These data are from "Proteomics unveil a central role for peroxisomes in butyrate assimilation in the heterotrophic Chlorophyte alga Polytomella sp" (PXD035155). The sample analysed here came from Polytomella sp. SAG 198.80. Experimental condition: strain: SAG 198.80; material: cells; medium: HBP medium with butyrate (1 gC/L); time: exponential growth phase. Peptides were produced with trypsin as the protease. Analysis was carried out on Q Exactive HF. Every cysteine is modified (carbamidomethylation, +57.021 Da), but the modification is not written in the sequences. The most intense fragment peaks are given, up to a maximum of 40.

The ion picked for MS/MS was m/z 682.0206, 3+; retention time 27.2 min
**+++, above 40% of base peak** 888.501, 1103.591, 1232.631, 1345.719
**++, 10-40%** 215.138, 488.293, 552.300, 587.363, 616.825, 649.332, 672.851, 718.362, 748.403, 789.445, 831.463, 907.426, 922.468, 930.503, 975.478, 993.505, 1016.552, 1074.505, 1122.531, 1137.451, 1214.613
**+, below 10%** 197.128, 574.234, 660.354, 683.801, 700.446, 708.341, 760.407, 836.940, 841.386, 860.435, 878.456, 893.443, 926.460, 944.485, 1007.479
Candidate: EIEGGNVLESQGMLVANRK (confidence 0.99)
Formula: C85H146N26O30S
Matched intensity: 52%
Bond coverage: 9 of 18
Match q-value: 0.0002
Observed mass: 2043.040 Da
Order taken from the database: E1-E3, G4-V7, G12-M13, A16-K19
Interpreted peaks: a2+ (215.138), y4+ (488.293), y10++ (552.300), y5+ (587.363), y11++ (616.825), y6+ (700.446), y16++ (836.940), y8+ (888.501), y9+ (1016.552), y10+ (1103.591), y11-H2O+ (1214.613), y11+ (1232.631), y12+ (1345.719)